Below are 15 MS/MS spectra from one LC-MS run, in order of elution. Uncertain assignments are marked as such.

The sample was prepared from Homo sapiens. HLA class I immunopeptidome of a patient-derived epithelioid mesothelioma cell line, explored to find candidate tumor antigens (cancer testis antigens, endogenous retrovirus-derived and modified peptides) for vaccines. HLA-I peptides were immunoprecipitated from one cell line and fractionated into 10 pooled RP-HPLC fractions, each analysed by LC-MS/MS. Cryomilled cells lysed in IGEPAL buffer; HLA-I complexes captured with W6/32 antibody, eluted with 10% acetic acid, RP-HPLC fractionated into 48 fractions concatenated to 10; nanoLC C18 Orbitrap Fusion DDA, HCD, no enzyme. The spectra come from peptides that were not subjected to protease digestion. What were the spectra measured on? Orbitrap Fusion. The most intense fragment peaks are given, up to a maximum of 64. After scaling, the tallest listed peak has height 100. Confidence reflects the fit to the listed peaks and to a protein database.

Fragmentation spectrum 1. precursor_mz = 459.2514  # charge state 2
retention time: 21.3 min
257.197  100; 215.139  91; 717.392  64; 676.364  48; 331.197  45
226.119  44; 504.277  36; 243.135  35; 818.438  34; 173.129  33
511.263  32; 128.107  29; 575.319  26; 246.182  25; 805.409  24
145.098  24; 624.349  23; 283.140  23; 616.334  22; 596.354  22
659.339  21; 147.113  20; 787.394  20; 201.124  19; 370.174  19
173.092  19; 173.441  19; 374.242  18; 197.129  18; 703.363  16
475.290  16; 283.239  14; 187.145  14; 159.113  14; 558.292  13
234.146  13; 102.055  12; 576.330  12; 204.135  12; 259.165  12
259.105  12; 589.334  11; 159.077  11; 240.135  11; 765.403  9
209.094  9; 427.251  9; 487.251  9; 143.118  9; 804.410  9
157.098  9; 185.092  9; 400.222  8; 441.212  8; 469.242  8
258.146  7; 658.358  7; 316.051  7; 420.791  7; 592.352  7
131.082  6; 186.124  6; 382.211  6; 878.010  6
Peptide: ITSPSTPSK, 0.95
Explained intensity: 21% | Species: Homo sapiens | Precursor neutral mass: 916.488 Da | Residues the ladder does not order: P4-T6
Fragment annotation: 147.113 -> y1+; 187.145 -> a2+; 197.129 -> b2-H2O+; 215.139 -> b2+; 234.146 -> y2+; 331.197 -> y3+; 616.334 -> y6+; 703.363 -> y7+; 787.394 -> y8-NH3+; 804.410 -> y8+

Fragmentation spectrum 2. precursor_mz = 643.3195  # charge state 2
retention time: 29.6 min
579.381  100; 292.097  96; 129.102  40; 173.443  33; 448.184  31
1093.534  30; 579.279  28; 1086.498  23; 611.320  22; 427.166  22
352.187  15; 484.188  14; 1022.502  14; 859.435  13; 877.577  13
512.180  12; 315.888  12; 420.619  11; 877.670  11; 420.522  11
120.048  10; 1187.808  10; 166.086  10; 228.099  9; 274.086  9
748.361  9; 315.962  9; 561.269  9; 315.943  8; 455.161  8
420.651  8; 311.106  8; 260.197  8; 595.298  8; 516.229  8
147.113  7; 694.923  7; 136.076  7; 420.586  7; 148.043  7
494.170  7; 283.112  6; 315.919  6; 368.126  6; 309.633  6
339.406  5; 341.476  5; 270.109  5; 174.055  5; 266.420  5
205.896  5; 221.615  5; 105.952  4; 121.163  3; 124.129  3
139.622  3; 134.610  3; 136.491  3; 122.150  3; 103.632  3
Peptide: KAYEQAGMM[Oxidation]LK, 0.55; or KAYEQAGM[Oxidation]MLK, 0.35
These differ only in where the modification sits.
Species: Homo sapiens | Precursor neutral mass: 1284.624 Da
Fragment annotation, taking the likeliest candidate: 129.102 -> y1-H2O+; 136.076 -> imm(Y); 147.113 -> y1+; 260.197 -> y2+; 579.279 -> y10++; 595.298 -> y5+; 611.320 -> precursor-CH4SO++; 748.361 -> b7+; 859.435 -> y8-CH4SO+; 1022.502 -> y9-CH4SO+; 1086.498 -> y9+; 1093.534 -> y10-CH4SO+

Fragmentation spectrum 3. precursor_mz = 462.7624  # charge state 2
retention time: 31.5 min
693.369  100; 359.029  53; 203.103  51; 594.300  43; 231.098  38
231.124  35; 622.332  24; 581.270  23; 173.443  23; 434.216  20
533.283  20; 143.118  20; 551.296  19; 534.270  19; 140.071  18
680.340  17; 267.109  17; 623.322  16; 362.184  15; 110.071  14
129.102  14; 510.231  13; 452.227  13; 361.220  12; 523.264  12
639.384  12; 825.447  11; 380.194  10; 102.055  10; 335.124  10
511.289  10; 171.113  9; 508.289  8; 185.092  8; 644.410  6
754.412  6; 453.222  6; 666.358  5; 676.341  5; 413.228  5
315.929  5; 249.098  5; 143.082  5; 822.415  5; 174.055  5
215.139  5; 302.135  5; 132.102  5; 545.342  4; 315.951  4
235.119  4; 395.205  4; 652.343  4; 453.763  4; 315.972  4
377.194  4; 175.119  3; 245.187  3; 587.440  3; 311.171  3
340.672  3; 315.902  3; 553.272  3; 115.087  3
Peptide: VADKHELL, 0.98
Explained intensity: 29% | Species: Homo sapiens | Precursor neutral mass: 923.510 Da | Residues the ladder does not order: none
Fragment annotation: 102.055 -> imm(E); 110.071 -> imm(H); 132.102 -> y1+; 143.118 -> a2+; 171.113 -> b2+; 245.187 -> y2+; 340.672 -> b6++; 362.184 -> internal HEL-H2O; 377.194 -> internal KHE-H2O; 380.194 -> internal HEL; 395.205 -> internal KHE; 413.228 -> y7++; 452.227 -> internal ADKH; 508.289 -> internal KHEL; 510.231 -> internal DKHE; 511.289 -> y4+; 533.283 -> b5-H2O+; 534.270 -> b5-NH3+; 551.296 -> b5+; 639.384 -> y5+; 652.343 -> a6+; 680.340 -> b6+; 754.412 -> y6+; 825.447 -> y7+

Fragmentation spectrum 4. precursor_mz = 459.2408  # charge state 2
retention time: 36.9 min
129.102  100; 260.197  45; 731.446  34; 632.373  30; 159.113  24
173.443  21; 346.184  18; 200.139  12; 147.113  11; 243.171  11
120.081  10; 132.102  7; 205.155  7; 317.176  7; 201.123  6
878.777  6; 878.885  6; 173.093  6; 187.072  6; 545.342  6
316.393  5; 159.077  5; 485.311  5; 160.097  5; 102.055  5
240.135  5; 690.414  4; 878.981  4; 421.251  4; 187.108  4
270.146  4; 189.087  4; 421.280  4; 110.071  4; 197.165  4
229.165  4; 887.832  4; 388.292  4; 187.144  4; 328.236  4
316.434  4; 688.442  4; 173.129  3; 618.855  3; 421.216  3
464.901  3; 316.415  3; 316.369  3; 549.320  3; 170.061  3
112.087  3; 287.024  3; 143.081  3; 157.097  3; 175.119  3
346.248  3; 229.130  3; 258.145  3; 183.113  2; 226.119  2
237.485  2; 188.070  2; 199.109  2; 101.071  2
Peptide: none found
Precursor neutral mass: 916.467 Da

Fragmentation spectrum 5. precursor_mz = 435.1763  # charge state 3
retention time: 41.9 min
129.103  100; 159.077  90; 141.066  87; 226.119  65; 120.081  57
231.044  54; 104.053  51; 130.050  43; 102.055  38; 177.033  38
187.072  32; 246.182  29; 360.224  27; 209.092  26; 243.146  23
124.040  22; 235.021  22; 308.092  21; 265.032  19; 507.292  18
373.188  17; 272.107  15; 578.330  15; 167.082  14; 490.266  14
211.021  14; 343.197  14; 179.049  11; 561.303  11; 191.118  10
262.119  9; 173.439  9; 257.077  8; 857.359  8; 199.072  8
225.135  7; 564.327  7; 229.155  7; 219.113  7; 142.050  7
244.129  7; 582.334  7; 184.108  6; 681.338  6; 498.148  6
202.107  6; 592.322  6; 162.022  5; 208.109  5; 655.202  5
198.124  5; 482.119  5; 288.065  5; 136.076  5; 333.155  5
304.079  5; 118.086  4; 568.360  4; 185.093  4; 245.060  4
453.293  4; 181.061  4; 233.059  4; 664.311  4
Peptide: unknown
Precursor neutral mass: 1302.507 Da

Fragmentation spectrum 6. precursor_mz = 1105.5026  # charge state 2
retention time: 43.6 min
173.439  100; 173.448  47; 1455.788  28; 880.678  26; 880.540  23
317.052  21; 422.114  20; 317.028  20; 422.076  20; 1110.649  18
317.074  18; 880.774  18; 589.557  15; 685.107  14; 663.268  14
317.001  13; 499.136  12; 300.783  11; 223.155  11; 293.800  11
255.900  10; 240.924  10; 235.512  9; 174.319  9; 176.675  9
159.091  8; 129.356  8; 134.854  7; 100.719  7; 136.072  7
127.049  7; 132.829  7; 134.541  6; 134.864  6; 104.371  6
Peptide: not identified
Precursor neutral mass: 2208.991 Da

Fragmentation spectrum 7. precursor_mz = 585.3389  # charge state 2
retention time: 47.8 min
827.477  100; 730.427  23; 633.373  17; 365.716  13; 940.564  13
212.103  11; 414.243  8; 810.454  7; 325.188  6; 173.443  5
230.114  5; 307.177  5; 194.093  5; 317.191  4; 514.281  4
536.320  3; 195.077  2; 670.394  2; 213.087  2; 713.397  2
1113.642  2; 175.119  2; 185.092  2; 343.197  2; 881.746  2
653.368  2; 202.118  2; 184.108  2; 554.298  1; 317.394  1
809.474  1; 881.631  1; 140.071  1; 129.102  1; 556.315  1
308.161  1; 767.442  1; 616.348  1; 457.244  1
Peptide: no confident match
Precursor neutral mass: 1168.663 Da
A peptide near this m/z would explain some peaks: QTIPPPYVVR, 2+, precursor 585.34. Ions: 175.119 -> y1+; 230.114 -> b2+; 343.197 -> b3+; 536.320 -> y4+; 633.373 -> y5+; 730.427 -> y6+; 827.477 -> y7+; 940.564 -> y8+

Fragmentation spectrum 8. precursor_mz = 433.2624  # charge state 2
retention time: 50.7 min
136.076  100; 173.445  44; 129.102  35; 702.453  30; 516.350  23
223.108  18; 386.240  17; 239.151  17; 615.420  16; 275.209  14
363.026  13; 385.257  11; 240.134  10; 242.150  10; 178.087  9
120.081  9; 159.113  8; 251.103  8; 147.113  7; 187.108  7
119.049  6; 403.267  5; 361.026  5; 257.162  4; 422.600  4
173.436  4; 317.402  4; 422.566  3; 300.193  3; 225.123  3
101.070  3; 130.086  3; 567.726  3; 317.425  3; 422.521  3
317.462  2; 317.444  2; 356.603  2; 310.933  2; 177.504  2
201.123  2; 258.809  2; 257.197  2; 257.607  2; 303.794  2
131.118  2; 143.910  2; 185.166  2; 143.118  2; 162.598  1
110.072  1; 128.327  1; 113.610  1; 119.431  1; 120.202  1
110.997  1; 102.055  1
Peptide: YSVIQKK, 0.80; or YSLVQKK, 0.10
Different peptides fit this precursor.
Precursor neutral mass: 864.510 Da
Fragment annotation, taking the likeliest candidate: 101.070 -> imm(Q); 129.102 -> y1-H2O+; 130.086 -> y1-NH3+; 136.076 -> imm(Y); 147.113 -> y1+; 159.113 -> internal SV-CO; 187.108 -> internal SV; 223.108 -> a2+; 242.150 -> internal IQ; 251.103 -> b2+; 257.162 -> internal QK; 257.197 -> y2-H2O+; 275.209 -> y2+; 300.193 -> internal SVI; 385.257 -> y3-H2O+; 386.240 -> y3-NH3+; 403.267 -> y3+; 516.350 -> y4+; 615.420 -> y5+; 702.453 -> y6+

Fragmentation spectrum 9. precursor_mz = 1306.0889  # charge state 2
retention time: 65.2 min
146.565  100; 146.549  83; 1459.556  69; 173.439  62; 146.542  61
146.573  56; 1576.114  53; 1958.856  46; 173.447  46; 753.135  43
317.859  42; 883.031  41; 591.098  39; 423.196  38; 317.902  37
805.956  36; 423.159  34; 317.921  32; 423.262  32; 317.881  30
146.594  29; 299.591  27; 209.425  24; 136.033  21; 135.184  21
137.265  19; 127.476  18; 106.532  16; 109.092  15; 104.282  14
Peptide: not identified
Precursor neutral mass: 2610.163 Da

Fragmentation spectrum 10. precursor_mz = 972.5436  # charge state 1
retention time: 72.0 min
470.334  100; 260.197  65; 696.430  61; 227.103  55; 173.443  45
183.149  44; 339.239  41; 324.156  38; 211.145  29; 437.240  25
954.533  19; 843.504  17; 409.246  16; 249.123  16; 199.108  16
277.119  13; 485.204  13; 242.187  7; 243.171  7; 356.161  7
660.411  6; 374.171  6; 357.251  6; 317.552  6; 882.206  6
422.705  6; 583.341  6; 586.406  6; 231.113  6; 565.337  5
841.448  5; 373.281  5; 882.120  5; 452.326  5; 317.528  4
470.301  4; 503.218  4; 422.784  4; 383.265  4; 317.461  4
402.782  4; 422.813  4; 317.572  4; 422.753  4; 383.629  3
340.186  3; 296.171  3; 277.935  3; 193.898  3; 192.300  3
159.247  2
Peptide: EFPEPIKL, 0.95
Explained intensity: 77% | Species: Homo sapiens | Precursor neutral mass: 971.536 Da | Residues the ladder does not order: none
Fragment annotation: 183.149 -> internal PI-CO; 199.108 -> internal PE-CO; 211.145 -> internal PI; 227.103 -> internal PE; 242.187 -> y2-H2O+; 249.123 -> a2+; 260.197 -> y2+; 277.119 -> b2+; 324.156 -> internal PEP; 339.239 -> internal PIK; 340.186 -> internal EPI; 373.281 -> y3+; 374.171 -> b3+; 437.240 -> internal PEPI; 452.326 -> y4-H2O+; 470.334 -> y4+; 485.204 -> b4-H2O+; 503.218 -> b4+; 565.337 -> internal PEPIK; 696.430 -> y6+; 841.448 -> b7+; 843.504 -> y7+; 954.533 -> precursor-H2O+

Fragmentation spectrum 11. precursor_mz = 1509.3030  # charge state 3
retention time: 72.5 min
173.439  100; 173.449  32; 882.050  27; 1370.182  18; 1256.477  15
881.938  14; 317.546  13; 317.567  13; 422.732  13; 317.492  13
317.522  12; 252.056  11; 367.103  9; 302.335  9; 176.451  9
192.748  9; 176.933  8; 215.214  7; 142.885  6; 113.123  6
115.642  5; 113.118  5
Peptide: unidentified
Precursor neutral mass: 4524.887 Da

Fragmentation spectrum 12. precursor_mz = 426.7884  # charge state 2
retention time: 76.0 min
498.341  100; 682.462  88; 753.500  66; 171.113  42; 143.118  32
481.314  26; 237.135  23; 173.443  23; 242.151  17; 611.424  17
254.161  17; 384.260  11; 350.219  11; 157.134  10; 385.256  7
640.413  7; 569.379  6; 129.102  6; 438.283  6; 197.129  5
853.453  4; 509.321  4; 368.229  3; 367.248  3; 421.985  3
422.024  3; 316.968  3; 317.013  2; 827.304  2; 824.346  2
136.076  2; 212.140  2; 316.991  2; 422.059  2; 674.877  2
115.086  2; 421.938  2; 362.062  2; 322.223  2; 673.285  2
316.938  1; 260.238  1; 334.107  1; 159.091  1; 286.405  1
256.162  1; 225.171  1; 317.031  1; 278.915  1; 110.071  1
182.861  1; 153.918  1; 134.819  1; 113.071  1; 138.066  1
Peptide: no reliable match
Precursor neutral mass: 851.562 Da

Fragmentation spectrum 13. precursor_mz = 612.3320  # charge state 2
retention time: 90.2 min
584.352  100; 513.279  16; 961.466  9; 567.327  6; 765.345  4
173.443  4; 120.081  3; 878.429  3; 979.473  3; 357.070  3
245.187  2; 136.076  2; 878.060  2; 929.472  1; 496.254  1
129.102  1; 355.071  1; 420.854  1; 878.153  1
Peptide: KTYQEDLTLL, 0.90
Explained intensity: 14% | Species: Homo sapiens | Precursor neutral mass: 1222.649 Da | Residues the ladder does not order: K1-D6
Fragment annotation: 136.076 -> imm(Y); 245.187 -> y2+; 765.345 -> b6+; 878.429 -> b7+; 961.466 -> b8-H2O+; 979.473 -> b8+

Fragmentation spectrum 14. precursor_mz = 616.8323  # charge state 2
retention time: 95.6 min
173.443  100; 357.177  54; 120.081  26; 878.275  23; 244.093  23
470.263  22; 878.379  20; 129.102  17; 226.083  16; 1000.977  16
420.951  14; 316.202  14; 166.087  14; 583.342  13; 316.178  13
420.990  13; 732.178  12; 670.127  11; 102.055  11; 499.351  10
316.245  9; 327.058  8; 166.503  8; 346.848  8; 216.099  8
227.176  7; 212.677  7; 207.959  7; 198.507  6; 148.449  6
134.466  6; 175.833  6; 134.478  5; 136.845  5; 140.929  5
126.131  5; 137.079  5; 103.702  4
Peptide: NEILLENQLF, 0.90
Explained intensity: 33% | Species: Homo sapiens | Precursor neutral mass: 1231.650 Da | Residues the ladder does not order: N1-E2, E6-L9
Fragment annotation: 102.055 -> imm(E); 120.081 -> imm(F); 166.087 -> y1+; 216.099 -> a2+; 226.083 -> b2-H2O+; 244.093 -> b2+; 357.177 -> b3+; 470.263 -> b4+; 583.342 -> b5+

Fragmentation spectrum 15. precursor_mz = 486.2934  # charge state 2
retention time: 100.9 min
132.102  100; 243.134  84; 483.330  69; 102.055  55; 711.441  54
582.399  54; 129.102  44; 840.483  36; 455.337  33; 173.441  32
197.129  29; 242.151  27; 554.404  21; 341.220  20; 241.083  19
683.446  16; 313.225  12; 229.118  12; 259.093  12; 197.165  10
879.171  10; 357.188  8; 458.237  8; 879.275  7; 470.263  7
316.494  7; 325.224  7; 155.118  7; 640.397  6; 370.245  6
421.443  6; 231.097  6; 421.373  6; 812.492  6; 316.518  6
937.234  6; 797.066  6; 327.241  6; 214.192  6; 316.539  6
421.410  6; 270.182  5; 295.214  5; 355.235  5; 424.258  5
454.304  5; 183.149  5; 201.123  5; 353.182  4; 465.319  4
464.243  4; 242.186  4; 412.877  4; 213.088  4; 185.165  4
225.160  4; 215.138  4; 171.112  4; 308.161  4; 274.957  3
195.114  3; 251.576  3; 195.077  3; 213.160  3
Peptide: KLAGLVEEL, 0.98
Explained intensity: 71% | Species: Homo sapiens | Precursor neutral mass: 970.572 Da | Residues the ladder does not order: K1-L2
Fragment annotation: 102.055 -> imm(E); 132.102 -> y1+; 171.112 -> internal GL; 185.165 -> internal LV-CO; 201.123 -> internal VE-CO; 213.160 -> internal LV; 214.192 -> a2+; 225.160 -> b2-NH3+; 229.118 -> internal VE; 231.097 -> internal EE-CO; 241.083 -> internal EE-H2O; 242.151 -> internal LAG; 242.186 -> b2+; 243.134 -> y2-H2O+; 259.093 -> internal EE; 270.182 -> internal GLV; 295.214 -> b3-H2O+; 313.225 -> b3+; 341.220 -> internal AGLV; 355.235 -> internal LAGL; 370.245 -> b4+; 455.337 -> a5+; 465.319 -> b5-H2O+; 483.330 -> b5+; 554.404 -> a6+; 582.399 -> b6+; 683.446 -> a7+; 711.441 -> b7+; 812.492 -> a8+; 840.483 -> b8+